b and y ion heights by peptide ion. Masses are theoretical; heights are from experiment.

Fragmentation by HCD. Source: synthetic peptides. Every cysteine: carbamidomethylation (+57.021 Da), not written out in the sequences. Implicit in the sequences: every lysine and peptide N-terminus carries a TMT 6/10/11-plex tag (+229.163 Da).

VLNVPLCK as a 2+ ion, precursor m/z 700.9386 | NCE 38
329.2386  40.0% <b1>;
373.7253  3.0% <y4^2>;
376.2757  14.0% <y1>;
442.3227  23.0% <b2>;
536.3064  18.0% <y2>;
556.3656  66.0% <b3>;
649.3904  5.0% <y3>;
655.4340  45.0% <b4>;
746.4432  100.0% <y4>;
752.4868  1.0% <b5>;
845.5116  11.0% <y5>;
865.5709  3.0% <b6>;
959.5546  12.0% <y6>;
1025.6016  2.0% <b7>;
1072.6387  14.0% <y7>

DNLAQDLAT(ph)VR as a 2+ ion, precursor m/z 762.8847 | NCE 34
175.1190  57.0% <y1>;
274.1874  63.0% <y2>;
345.1971  33.0% <b1>;
459.2401  21.0% <b2>;
572.3242  23.0% <b3>;
643.3613  26.0% <b4>;
771.4199  13.0% <b5>;
886.4468  100.0% <b6>;
999.5308  20.0% <b7>;
1070.5680  12.0% <b8>

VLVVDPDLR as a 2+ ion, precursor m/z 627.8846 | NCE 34
175.1190  12.0% <y1>;
288.2030  100.0% <y2>;
329.2386  20.0% <b1>;
442.3227  21.0% <b2>;
500.2827  49.0% <y4>;
541.3911  19.0% <b3>;
640.4595  9.0% <b4>;
755.4865  48.0% <b5>;
813.4465  2.0% <y7>;
926.5306  5.0% <y8>;
967.5662  14.0% <b7>

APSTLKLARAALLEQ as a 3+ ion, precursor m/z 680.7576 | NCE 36
147.0764  72.9% <y1>;
276.1190  12.3% <y2>;
301.2073  100.0% <b1>;
389.2031  4.9% <y3>;
485.2921  2.5% <b3>;
502.2871  1.2% <y4>;
528.8445  18.5% <b6^2>;
585.3865  8.6% <b7^2>;
586.3398  2.5% <b4>;
620.9051  6.2% <b8^2>;
671.4244  3.7% <y10^2>;
698.9557  2.5% <b9^2>;
727.9664  1.2% <y11^2>;
734.4742  2.5% <b10^2>;
769.9928  11.1% <b11^2>;
778.4903  1.2% <y12^2>;
800.4625  1.2% <y7>;
822.0063  1.2% <y13^2>;
826.5348  19.8% <b12^2>;
870.5327  38.3% <y14^2>;
883.0768  13.6% <b13^2>;
947.5981  14.8% <b14^2>

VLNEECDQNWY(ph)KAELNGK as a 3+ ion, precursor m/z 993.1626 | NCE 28
329.2386  61.0% <b1>;
376.2757  100.0% <y1>;
433.2972  52.0% <y2>;
442.3227  33.0% <b2>;
547.3401  34.0% <y3>;
556.3656  17.0% <b3>;
609.3845  26.0% <y7^2>;
660.4242  35.0% <y4>;
685.4082  27.0% <b4>;
730.8994  30.0% <y8^2>;
789.4668  24.0% <y5>;
814.4508  24.0% <b5>;
823.9390  33.0% <y9^2>;
860.5039  29.0% <y6>;
880.9605  28.0% <y10^2>;
944.9897  58.0% <y11^2>;
974.4814  18.0% <b6>;
1002.5032  7.0% <y12^2>;
1059.4921  24.0% <b12^2>;
1082.5186  15.0% <y13^2>;
1089.5084  76.0% <b7>;
1095.0106  23.0% <b13^2>;
1147.0399  7.0% <y14^2>;
1159.5319  28.0% <b14^2>;
1211.5612  7.0% <y15^2>;
1216.0739  12.0% <b15^2>;
1268.5826  10.0% <y16^2>;
1273.0953  8.0% <b16^2>;
1325.1246  16.0% <y17^2>

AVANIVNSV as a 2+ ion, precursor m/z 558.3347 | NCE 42
118.0863  3.0% <y1>;
205.1183  10.0% <y2>;
301.2073  10.0% <b1>;
400.2757  16.0% <b2>;
471.3128  23.0% <b3>;
585.3558  100.0% <b4>;
698.4398  29.0% <b5>;
797.5082  4.0% <b6>